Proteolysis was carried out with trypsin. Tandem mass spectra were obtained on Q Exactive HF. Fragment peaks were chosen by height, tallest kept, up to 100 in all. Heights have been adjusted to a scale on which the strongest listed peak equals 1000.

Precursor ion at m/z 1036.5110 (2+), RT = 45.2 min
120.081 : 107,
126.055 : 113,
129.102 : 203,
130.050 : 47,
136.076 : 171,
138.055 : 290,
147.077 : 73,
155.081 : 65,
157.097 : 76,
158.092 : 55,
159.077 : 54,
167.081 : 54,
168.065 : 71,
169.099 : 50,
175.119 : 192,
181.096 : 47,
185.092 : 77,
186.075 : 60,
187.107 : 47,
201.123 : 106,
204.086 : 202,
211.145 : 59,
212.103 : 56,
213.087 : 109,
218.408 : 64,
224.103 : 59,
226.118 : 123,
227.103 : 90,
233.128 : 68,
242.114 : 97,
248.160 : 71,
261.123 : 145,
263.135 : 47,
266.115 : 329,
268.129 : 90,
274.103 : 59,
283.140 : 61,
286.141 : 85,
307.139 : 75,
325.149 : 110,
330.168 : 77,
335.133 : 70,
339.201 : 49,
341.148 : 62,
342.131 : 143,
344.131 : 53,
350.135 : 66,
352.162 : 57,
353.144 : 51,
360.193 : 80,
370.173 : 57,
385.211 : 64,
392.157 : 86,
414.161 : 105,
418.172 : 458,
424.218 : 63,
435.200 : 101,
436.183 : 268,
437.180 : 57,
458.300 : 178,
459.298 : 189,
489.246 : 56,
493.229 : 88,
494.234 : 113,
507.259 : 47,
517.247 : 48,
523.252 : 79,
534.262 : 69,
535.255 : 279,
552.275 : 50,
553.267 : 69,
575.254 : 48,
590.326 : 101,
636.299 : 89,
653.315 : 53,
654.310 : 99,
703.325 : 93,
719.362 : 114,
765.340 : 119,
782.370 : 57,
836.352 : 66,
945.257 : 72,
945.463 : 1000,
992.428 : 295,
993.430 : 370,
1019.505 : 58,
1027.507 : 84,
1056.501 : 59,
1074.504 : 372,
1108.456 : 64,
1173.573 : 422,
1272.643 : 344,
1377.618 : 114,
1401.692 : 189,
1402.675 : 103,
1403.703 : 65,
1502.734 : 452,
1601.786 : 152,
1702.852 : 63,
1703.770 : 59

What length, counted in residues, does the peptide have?
20 residues long.

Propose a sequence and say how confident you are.
QGPSTVTEVVEPEETSGGLR (prob. 98%)

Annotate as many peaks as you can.
175.12 [y(1)] | 590.33 [y(6)] | 719.36 [y(7)] | 945.46 [y(9)] | 1074.50 [y(10)] | 1173.57 [y(11)] | 1272.64 [y(12)] | 1401.69 [y(13)] | 1502.73 [y(14)] | 1702.85 [y(16)] | 283.14 [b(3)] | 370.17 [b(4)] | 1056.50 [y(10)-18] | 266.12 [b(3)-17] | 352.16 [b(4)-18] | 353.14 [b(4)-17] | 552.28 [b(6)-18] | 553.27 [b(6)-17] | 654.31 [b(7)-17] | 782.37 [b(8)-18] | 158.09 [a(2)] | 1027.51 [p-18^2+] | 224.10 [internal GPS-18] | 242.11 [internal GPS] | 268.13 [internal PST-18] | 286.14 [internal PST] | 330.17 [internal VTE]

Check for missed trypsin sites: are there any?
No site was missed.

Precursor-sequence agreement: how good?
Theoretical m/z 1036.5107; mass error +0.2 ppm.